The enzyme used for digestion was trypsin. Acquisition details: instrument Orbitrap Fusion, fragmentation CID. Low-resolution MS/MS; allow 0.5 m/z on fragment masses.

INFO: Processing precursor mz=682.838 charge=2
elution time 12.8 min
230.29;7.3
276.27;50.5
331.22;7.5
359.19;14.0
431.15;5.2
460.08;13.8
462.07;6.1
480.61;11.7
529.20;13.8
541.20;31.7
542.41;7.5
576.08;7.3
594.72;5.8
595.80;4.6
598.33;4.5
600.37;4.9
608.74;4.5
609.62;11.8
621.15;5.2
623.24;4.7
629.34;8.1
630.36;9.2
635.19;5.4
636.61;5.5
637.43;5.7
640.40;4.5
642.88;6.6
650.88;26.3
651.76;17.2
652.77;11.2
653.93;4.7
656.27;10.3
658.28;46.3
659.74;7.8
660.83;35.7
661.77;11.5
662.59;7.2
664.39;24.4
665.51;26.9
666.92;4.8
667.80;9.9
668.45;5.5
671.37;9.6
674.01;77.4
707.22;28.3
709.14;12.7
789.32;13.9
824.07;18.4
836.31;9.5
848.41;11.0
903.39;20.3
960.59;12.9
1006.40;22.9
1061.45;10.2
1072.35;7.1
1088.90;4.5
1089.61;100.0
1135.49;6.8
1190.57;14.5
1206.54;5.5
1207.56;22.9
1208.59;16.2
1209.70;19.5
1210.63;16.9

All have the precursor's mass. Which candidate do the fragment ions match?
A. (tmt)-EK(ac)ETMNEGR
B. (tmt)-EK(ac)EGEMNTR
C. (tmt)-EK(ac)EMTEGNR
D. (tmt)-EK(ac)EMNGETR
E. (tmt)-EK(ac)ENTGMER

Option D.

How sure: almost certain
Identified fragments: 1089.61 [b7]; 674.01 [precursor-H2O++]; 276.27 [y2]; 658.28 [b3]; 707.22 [y6]; 1006.40 [y8]; 903.39 [b5]; 1190.57 [b8]; 359.19 [b1]; 789.32 [b4]; 529.20 [b2]; 960.59 [b6]; 1061.45 [a7]; 836.31 [y7]; 630.36 [a3]; 331.22 [a1]; 576.08 [y5]; 1072.35 [b7-NH3]; 462.07 [y4]; 640.40 [b3-H2O]